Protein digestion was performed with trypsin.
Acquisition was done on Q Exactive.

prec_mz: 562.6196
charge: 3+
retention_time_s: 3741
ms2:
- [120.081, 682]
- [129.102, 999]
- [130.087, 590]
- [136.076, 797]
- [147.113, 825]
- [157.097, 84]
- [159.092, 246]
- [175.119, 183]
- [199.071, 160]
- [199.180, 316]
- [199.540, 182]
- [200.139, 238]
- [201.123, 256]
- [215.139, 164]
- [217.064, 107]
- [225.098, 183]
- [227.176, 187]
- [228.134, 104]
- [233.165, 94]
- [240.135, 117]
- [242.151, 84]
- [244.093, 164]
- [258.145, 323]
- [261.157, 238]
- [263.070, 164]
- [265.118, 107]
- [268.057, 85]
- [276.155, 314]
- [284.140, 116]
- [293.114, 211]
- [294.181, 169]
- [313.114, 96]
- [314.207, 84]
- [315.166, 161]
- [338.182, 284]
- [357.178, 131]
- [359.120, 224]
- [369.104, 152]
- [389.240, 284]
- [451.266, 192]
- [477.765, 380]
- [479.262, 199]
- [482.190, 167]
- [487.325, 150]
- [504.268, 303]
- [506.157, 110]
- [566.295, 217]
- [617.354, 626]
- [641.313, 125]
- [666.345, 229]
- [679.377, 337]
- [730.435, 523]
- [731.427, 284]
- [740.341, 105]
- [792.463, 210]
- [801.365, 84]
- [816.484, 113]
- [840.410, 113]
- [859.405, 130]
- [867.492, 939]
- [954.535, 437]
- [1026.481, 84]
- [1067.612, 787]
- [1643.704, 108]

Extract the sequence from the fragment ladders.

The precursor ion (m/z 562.6196, charge 3+) has a neutral mass of 1684.837 Da.

Stepping through the y ions from the C-terminus, beginning from water plus a proton (19.018):
y1 147.113: +128.095 = K
y2 276.155: +129.042 = E
y3 389.240: +113.085 = L/I
y4 504.268: +115.028 = D
y5 617.354: +113.086 = L/I
y6 730.435: +113.081 = L/I
y7 867.492: +137.057 = H
y8 954.535: +87.043 = S
y9 1067.612: +113.077 = L/I
From the final y ion to the full peptide (MH+): 618.23 = a gap that this step does not resolve

b ions, from the N-terminus, starting at a proton (1.007):
b2 263.070: +262.063 = a gap that could be D + M(+15.99), or M + M
b4 506.157: +243.087 = a gap that could be D + Q, or E + N, or G + W

Between the cleavages of b 506.157 and y 1067.612, by the precursor mass: 113.08 = L/I

That gives {262.063}{243.087}LLSHLLDLEK; these steps do not settle the rest. Read L as L or I.

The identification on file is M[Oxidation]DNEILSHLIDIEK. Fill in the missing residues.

M[Oxidation]D weighs 262.062, for the gap of 262.063.
NE weighs 243.086, for the gap of 243.087.
Calculated mass 1684.834 Da; observed 1684.837 Da.

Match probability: 99%
Peak annotations:
129.102 → y(1)-H2O+
130.087 → y(1)-NH3+
147.113 → y(1)+
199.071 → b(2)-CH4SO+
258.145 → y(2)-H2O+
263.070 → b(2)+
276.155 → y(2)+
313.114 → b(3)-CH4SO+
314.207 → int(ILS)
338.182 → int(LSH)
357.178 → int(NEI)
359.120 → int(DNE)
389.240 → y(3)+
451.266 → int(ILSH)
477.765 → y(8)++
479.262 → int(HLID)
504.268 → y(4)+
506.157 → b(4)+
617.354 → y(5)+
730.435 → y(6)+
867.492 → y(7)+
954.535 → y(8)+
1067.612 → y(9)+